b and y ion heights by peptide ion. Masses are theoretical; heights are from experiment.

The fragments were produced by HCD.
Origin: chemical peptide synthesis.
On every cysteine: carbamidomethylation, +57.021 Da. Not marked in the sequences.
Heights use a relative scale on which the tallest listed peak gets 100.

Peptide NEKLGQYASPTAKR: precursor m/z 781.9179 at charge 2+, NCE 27
175.119 27 y1
244.093 24 b2
303.214 6 y2
372.188 18 b3
485.272 52 b4
542.293 11 b5
572.352 25 y5
659.383 31 y6
660.375 85 y12^2
670.352 14 b6
724.896 15 y13^2
730.421 41 y7
833.415 14 b7
893.484 45 y8
904.452 12 b8
991.484 9 b9
1021.543 22 y9
1078.564 100 y10
1191.648 62 y11
1319.743 7 y12
1388.717 13 b13

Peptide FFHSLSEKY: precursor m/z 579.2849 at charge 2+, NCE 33
182.081 30 y1
295.144 5 b2
310.176 31 y2
432.203 100 b3
432.217 100 y7^2
439.219 3 y3
488.748 9 b8^2
505.751 15 y8^2
519.235 27 b4
526.251 15 y4
632.319 13 b5
639.335 11 y5
719.351 14 b6
726.367 41 y6
848.394 17 b7
863.426 35 y7
976.489 3 b8
1010.494 3 y8

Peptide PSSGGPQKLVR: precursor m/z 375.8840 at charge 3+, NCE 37
175.119 90 y1
185.092 13 b2
272.124 2 b3
274.187 45 y2
370.742 33 y6^2
386.167 25 b5
387.271 97 y3
399.253 28 y7^2
427.764 23 y8^2
471.280 17 y9^2
514.796 5 y10^2
515.366 100 y4
643.425 45 y5
740.478 37 y6
797.499 19 y7
854.521 43 y8
941.553 5 y9

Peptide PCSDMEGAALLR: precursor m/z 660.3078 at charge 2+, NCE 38
175.119 46 y1
258.091 57 b2
288.203 9 y2
345.123 8 b3
401.287 9 y3
460.150 26 b4
472.324 13 y4
543.361 8 y5
600.383 79 y6
720.233 2 b6
729.425 48 y7
860.466 76 y8
975.493 40 y9
1062.525 100 y10
1222.555 61 y11